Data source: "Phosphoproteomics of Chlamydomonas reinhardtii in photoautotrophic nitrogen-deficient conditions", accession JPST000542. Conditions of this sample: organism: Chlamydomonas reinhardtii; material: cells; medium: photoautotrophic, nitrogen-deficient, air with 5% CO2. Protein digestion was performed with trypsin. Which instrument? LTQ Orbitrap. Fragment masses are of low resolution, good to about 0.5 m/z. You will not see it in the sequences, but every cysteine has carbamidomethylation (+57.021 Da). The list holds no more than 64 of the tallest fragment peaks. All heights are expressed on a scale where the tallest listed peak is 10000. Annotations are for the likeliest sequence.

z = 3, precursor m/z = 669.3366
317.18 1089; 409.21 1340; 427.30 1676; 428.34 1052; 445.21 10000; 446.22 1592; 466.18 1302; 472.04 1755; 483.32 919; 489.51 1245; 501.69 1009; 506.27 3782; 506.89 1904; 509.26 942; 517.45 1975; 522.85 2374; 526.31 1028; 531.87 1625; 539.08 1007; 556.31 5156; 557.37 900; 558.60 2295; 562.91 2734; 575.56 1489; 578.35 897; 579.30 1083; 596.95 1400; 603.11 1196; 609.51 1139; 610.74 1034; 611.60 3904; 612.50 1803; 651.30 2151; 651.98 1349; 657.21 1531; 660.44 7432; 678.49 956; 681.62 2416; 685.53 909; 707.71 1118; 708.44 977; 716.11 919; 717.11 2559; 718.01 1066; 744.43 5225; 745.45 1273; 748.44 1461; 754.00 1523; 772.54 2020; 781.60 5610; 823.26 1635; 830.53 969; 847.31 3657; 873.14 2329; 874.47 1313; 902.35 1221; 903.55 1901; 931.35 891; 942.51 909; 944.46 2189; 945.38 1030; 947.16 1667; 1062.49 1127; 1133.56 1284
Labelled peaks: y5 at 445.21; y8 at 744.43; y10 at 944.46; y15^2+ at 754.00; y17^2+ at 847.31; y19^2+ at 947.16; b7 at 823.26; b10 at 1062.49; b10^2+ at 531.87; b11 at 1133.56; b13^2+ at 681.62; b14^2+ at 717.11; b15^2+ at 781.60; b8-18 or b18^2+ at 902.35; y5 isotope at 446.22; y8 isotope at 745.45; y10 isotope at 945.38
Best match: LSISVRS(+79.97)PAAAEVAEPGSGK [90%]; alternatively LSIS(+79.97)VRSPAAAEVAEPGSGK [5%]
The site of the modification is ambiguous.
Modifications: phosphorylation on S7 | Chemical formula: C82H141N24O32P | Calculated monoisotopic mass: 2004.9881 Da | Precursor error: -0.1 ppm | Share of listed intensity explained: 36% | Backbone bonds with an ion: 10 of 19 | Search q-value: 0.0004 | Order not shown by the fragments: S2-I3, S4-V5, R6-S7, P8-A10, P16-K20